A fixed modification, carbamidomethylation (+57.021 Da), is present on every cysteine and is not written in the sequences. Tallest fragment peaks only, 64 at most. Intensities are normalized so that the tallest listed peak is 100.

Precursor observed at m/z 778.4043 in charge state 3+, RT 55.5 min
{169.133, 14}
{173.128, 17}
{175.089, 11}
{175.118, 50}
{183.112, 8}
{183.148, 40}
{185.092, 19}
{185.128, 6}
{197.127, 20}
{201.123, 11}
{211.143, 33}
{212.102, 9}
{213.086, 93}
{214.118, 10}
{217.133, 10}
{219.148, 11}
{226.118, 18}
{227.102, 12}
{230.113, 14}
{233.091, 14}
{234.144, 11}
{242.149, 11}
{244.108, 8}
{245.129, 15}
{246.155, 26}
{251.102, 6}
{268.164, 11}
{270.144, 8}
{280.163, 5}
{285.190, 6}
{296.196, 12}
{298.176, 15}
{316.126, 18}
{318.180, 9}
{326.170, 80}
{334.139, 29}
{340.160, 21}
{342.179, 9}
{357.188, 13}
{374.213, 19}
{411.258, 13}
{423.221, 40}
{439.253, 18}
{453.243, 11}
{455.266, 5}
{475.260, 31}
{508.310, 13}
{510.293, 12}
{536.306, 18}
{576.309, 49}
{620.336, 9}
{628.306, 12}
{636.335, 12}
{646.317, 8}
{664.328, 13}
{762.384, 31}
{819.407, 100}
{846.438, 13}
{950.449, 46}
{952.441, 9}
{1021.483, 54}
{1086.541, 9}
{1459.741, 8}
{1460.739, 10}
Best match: YSTVGGVPLPDLIAMGWTTQAR
Confidence in the match: 99%
Formula: C105H165N27O31S
Calculated mass: 2332.1886 Da
Mass error: +1.1 ppm
Intensity explained: 55%
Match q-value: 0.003
Protein: Malate dehydrogenase (mdh, A0A9W6GSR8)
Observed mass: 2332.191 Da
Peaks accounted for:
175.12 y1
246.16 y2
374.21 y3
475.26 y4
576.31 y5
762.38 y6
819.41 y7
950.45 y8
1021.48 y9
1459.74 y13
251.10 b2
664.33 b7
1086.54 b11
357.19 y3-NH3
233.09 b2-H2O
334.14 b3-H2O
646.32 b7-H2O
636.34 a7
214.12 VGG internal
326.17 LPD internal
423.22 PLPD internal
439.25 LPDL internal
510.29 PDLIA internal
536.31 PLPDL internal
1460.74 y13 isotope

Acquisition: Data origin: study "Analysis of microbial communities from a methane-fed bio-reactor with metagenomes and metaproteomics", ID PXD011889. Sample details: organism: bioreactor microbial community (Methylocystis, Pseudoxanthomonas, Meiothermus); treatment: methane with selenate as electron acceptor. The digest was prepared with trypsin. Instrument = Q Exactive Plus; fragmentation = HCD.